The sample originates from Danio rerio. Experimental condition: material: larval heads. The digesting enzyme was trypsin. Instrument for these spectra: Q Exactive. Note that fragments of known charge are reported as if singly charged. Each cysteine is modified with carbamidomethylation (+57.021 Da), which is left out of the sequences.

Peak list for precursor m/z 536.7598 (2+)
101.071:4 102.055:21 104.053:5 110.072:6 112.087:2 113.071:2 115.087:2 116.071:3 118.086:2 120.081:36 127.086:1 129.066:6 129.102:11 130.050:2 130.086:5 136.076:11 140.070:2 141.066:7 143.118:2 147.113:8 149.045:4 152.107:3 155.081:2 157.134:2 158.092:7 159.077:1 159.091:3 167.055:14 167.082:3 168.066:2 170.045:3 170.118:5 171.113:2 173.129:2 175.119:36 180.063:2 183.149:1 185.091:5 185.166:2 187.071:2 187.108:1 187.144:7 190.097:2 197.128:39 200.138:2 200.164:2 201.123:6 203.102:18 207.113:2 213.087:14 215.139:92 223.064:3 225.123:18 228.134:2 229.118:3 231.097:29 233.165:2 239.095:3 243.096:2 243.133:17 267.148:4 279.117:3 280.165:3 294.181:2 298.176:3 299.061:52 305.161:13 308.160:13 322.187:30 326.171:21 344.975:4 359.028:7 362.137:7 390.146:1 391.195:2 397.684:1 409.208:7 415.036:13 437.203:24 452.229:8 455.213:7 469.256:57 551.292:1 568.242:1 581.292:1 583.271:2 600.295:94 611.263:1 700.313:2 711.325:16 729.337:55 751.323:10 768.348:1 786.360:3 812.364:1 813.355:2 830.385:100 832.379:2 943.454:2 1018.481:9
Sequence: ELTEMFFR
Posterior probability: 99%
Next best: nothing close
PTMs: none
Molecular formula: C49H73N11O14S
Calculated monoisotopic mass: 1071.5059 Da
Precursor error: -0.8 ppm
Intensity explained: 65%
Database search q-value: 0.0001
Protein's organism: Danio rerio
Measured neutral mass: 1071.505 Da
Order not fixed by the main ion series: E1-L2
Interpreted peaks: y1 175.119, y2 322.187, y3 469.256, y4 600.295, y5 729.337, y6 830.385, b2 243.133, y1-NH3 158.092, y2-NH3 305.161, y3-NH3 452.229, y4-NH3 583.271, y5-H2O 711.325, y6-NH3 813.355, b2-H2O 225.123, b3-H2O 326.171, b4-H2O 455.213, a1 102.055, a2 215.139, internal TE-CO 203.102, internal TE-H2O 213.087, internal TE 231.097, internal MF 279.117, internal TEM 362.137, imm M 104.053, imm R-NH3 112.087, imm F 120.081